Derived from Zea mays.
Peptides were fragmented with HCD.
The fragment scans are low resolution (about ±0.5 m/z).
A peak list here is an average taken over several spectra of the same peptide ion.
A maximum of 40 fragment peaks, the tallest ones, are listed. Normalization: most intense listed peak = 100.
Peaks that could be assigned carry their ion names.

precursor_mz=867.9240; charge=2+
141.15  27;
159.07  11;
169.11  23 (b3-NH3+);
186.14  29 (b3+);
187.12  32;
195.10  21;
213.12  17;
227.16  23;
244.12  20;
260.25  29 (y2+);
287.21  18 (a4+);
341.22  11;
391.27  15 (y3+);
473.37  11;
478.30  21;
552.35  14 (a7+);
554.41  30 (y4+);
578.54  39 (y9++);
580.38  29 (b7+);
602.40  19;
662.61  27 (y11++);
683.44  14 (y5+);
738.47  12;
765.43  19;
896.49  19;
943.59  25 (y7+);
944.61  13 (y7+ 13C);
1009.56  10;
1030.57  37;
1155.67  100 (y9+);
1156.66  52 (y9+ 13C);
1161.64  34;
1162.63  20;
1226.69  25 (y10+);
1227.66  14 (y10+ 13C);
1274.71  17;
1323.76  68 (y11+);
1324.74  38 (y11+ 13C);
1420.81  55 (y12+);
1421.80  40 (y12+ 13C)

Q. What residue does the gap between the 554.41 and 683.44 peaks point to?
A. The peaks are 129.03 apart, matching glutamate (E) with residue mass 129.04.

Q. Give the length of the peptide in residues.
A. The peptide is 16 residues long.

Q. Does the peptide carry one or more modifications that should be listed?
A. Modifications to report: none.

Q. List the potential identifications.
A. AGGEPPAPDFLEYMLK
Match probability: 99%

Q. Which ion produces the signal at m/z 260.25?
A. That's y2+ at m/z 260.25, in other words the last 2 residues (LK), charge 1+.

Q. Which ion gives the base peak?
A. m/z 1155.67 is labelled y9+, which refers to the last 9 residues (PDFLEYMLK), charge 1+.

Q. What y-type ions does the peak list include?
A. y2, y3, y4, y5, y7, y9, y10, y11 and y12.